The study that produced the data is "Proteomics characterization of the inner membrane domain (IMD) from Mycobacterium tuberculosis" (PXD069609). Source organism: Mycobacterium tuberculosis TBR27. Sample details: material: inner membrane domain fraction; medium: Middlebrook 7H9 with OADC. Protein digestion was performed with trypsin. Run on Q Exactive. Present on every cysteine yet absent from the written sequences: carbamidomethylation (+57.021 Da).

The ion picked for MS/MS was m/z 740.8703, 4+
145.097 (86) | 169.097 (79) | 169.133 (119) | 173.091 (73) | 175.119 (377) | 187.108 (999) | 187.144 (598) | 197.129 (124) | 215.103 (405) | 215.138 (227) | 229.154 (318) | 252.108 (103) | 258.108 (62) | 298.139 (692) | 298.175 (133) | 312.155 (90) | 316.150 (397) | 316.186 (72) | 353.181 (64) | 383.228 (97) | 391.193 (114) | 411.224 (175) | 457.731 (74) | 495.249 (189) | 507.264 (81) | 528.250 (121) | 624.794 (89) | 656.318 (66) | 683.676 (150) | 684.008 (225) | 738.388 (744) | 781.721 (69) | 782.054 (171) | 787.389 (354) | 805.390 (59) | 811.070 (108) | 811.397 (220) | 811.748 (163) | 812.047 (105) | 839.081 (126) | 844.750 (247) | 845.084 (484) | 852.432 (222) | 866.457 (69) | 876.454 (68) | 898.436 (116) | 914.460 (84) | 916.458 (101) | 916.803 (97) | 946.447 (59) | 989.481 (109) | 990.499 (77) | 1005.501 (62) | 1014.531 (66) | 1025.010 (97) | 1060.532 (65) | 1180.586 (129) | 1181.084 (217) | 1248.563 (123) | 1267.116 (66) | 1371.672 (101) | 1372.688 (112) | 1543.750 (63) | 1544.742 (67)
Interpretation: DVTITAPVDMRPFAVVSGDHNPIHTDR (prob. 99%)
Mods: none | Precursor error: -3.0 ppm | Explained intensity: 79% | Bond coverage: 13 of 26 | Precursor neutral mass: 2959.452 Da
Labelled peaks:
145.097,int. TA-CO
169.097,int. AP
169.133,int. PV-CO
173.091,int. TA
175.119,y1
187.108,a2
187.144,int. TI-CO
197.129,int. PV
215.103,b2
215.138,int. TI
252.108,int. HN
298.139,b3-H2O
298.175,int. TIT-H2O
312.155,int. PVD
316.150,b3
316.186,int. TIT
383.228,int. ITAP
391.193,y3
411.224,b4-H2O
495.249,y8++
528.250,y4
624.794,y11++
683.676,y18+++
684.008,y18+++ M+1
738.388,y6
787.389,y21+++
811.070,y22+++
811.397,y22+++ M+1
811.748,b23+++
844.750,y23+++
845.084,y23+++ M+1
852.432,y7
989.481,y8
990.499,y8 M+1
1025.010,y18++
1180.586,y21++
1181.084,y21++ M+1
1248.563,y11